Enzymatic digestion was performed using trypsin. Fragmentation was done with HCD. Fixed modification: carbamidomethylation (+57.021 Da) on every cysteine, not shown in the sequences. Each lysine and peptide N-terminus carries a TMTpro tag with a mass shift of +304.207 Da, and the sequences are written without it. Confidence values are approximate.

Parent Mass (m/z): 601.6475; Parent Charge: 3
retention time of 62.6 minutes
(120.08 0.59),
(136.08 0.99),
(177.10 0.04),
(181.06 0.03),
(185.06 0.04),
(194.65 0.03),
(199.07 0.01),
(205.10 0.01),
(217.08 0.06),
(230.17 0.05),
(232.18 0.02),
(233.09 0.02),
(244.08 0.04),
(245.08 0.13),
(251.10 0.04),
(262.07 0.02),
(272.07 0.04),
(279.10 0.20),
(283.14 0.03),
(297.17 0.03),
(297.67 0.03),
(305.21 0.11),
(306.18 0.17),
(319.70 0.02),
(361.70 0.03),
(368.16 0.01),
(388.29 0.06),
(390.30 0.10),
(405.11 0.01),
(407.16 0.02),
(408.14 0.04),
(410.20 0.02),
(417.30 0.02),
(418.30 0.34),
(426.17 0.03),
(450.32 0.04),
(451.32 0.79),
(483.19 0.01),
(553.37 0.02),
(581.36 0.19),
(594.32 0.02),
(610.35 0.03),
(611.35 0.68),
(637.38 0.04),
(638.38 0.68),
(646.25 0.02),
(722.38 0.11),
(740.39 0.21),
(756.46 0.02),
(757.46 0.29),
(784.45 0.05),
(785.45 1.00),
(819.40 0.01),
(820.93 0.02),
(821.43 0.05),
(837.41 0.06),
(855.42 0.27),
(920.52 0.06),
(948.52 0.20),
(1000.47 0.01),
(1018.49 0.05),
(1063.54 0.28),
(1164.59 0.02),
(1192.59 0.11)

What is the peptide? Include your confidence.
IYGFYDECK
Certainty: very high

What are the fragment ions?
{"451.32": "y1", "611.35": "y2", "306.18": "y2^2", "740.39": "y3", "855.42": "y4", "1018.49": "y5", "418.30": "b1", "581.36": "b2", "638.38": "b3", "785.45": "b4", "948.52": "b5", "1063.54": "b6", "1192.59": "b7", "594.32": "y2-17", "297.67": "y2-17^2", "722.38": "y3-18", "361.70": "y3-18^2", "837.41": "y4-18", "1000.47": "y5-18", "390.30": "a1", "553.37": "a2", "757.46": "a4", "920.52": "a5", "1164.59": "a7", "177.10": "internal-GF-28", "205.10": "internal-GF", "217.08": "internal-DE-28", "245.08": "internal-DE", "251.10": "internal-YD-28", "279.10": "internal-YD", "368.16": "internal-YGF", "405.11": "internal-DEC", "408.14": "internal-YDE", "426.17": "internal-FYD", "483.19": "internal-GFYD", "120.08": "imm. F", "136.08": "imm. Y", "305.21": "tag ion"}

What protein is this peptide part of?
Serine/threonine-protein phosphatase PP1-alpha catalytic subunit (Ppp1ca, P62137), residues 133 to 141; the same sequence is also encoded elsewhere (other genes: 2).